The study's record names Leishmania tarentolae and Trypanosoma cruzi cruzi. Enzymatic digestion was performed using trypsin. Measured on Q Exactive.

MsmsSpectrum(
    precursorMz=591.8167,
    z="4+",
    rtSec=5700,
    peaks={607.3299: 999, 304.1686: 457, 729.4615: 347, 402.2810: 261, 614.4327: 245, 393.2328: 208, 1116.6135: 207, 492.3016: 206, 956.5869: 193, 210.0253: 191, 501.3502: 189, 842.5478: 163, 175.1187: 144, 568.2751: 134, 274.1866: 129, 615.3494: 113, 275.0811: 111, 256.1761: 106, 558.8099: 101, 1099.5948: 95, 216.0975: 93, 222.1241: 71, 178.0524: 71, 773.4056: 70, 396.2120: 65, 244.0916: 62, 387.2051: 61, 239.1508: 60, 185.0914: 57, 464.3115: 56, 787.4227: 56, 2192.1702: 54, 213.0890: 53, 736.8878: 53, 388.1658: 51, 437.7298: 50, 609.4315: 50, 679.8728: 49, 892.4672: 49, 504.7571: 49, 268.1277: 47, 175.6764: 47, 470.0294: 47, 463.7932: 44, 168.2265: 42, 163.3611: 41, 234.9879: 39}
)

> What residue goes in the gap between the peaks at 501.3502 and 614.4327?
The two peaks differ by 113.0825; this matches leucine or isoleucine (L/I), residue mass 113.0841.

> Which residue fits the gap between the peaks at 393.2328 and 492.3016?
The gap is 99.0688, which matches valine (V), residue mass 99.0684.

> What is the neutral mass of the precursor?
Using (m/z − 1.00728) × 4, the mass is 2363.238 Da.

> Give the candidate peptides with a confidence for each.
VRHVDPSTNELC[Carbamidomethyl]NLDLVKVR
Match confidence: 99%
Other possibilities: -

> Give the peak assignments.
mz,ion
175.1187,y1
185.0914,internal PS
216.0975,internal TN
239.1508,b2-17
244.0916,internal NE
256.1761,b2
274.1866,y2
275.0811,internal C[Carbamidomethyl]N
304.1686,b5^2+
387.2051,b7-18^2+
388.1658,internal LC[Carbamidomethyl]N
393.2328,b3
396.2120,b7^2+
402.2810,y3
437.7298,b8-18^2+
464.3115,a4
492.3016,b4
501.3502,y4
558.8099,y9^2+
568.2751,b10^2+
607.3299,b5
614.4327,y5
615.3494,y10^2+
679.8728,y11^2+
729.4615,y6
736.8878,y12^2+
773.4056,b7-18
787.4227,y13^2+
842.5478,y7
892.4672,b8
956.5869,y8
1099.5948,y9-17
1116.6135,y9

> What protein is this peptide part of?
Uncharacterized protein (C4B63_11g81, A0A2V2VQK2, Trypanosoma cruzi), residues 175 to 194; number of other genes with the same peptide: 3.

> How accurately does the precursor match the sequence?
Since the calculated m/z is 591.8168, the error works out to -0.1 ppm.